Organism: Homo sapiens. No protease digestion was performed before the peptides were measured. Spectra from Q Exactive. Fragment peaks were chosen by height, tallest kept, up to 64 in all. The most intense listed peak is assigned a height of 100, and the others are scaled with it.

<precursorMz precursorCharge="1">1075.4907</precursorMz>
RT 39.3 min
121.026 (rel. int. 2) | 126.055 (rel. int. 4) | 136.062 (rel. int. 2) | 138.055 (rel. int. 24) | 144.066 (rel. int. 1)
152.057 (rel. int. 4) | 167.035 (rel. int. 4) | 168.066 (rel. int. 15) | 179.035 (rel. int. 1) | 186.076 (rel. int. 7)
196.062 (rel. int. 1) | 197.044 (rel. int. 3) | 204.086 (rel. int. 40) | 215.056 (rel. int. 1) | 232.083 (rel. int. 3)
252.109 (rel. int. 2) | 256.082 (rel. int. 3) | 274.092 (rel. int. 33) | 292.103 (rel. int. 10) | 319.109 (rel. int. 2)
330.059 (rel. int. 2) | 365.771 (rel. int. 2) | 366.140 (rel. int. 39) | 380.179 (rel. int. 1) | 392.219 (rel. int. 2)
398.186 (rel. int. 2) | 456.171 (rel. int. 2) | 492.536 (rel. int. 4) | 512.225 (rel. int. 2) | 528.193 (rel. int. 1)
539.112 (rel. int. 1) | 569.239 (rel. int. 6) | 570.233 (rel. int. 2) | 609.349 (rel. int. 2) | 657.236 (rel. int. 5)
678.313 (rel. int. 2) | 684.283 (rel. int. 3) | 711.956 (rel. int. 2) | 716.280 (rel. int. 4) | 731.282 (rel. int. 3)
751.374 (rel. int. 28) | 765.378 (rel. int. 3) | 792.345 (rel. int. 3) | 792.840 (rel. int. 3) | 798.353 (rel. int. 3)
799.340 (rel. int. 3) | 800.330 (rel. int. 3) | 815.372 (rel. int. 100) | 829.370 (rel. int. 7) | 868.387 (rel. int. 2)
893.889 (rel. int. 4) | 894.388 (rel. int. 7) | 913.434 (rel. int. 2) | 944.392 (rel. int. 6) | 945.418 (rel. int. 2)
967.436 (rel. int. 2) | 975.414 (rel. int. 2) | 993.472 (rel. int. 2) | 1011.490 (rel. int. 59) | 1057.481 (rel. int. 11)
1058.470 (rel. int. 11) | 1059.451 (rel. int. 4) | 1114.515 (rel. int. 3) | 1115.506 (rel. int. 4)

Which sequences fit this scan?
YPHNGM[+15.9949]IDL (0.99)

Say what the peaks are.
319.109 NGM[+15.9949] internal; 398.186 b3; 512.225 b4; 678.313 y6; 716.280 b6; 751.374 y7-CH4SO; 815.372 y7; 829.370 b7; 944.392 b8; 1011.490 precursor-CH4SO; 1057.481 precursor-H2O; 1058.470 precursor-NH3

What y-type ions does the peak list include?
y6 and y7.

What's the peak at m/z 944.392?
The ion b8 gives the peak at m/z 944.392; it corresponds to the first 8 residues (YPHNGMID), charge 1+.

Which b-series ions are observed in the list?
b3, b4, b6, b7 and b8.

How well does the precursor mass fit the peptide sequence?
That is an error of +2.8 ppm, since the calculated m/z is 1075.4877.